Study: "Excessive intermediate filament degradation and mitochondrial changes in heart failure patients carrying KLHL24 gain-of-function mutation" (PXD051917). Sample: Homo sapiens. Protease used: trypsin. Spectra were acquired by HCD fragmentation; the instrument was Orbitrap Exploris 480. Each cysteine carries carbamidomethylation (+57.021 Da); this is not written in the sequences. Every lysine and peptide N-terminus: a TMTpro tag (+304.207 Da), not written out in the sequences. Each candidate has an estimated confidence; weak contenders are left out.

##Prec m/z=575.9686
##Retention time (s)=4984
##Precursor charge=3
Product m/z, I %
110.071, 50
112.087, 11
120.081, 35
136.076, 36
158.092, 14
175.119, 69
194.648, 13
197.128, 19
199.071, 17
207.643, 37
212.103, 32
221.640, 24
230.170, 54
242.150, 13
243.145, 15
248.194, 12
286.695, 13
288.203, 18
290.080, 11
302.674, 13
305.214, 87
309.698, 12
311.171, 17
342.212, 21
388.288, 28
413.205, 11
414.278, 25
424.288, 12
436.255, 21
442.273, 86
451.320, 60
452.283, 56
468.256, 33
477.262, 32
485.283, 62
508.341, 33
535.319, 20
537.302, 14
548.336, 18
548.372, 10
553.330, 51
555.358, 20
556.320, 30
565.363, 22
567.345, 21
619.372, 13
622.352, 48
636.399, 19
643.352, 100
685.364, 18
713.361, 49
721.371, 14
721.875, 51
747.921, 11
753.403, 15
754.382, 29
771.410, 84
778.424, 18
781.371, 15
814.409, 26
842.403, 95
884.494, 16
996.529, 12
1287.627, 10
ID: FTCEIQSAPNVR
P(correct): 99%
Monoisotopic mass: 1724.8840 Da
Intensity explained: 51%
Cleavages seen: 9 of 11
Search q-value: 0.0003
Protein's organism: Homo sapiens
Precursor neutral mass: 1724.884 Da
Peak labels: 112.087 is R-NH3 immonium, 120.081 is F immonium, 158.092 is y1-NH3, 175.119 is y1, 212.103 is internal PN, 242.150 is internal IQ, 243.145 is y4 2+, 290.080 is internal CE, 305.214 is whole tag, 311.171 is internal PNV, 424.288 is a1, 452.283 is b1, 468.256 is y4-NH3, 485.283 is y4, 535.319 is b2-H2O, 553.330 is b2, 556.320 is y5, 643.352 is y6, 685.364 is a3, 713.361 is b3, 753.403 is y7-H2O, 754.382 is y7-NH3, 771.410 is y7, 814.409 is a4, 842.403 is b4, 884.494 is y8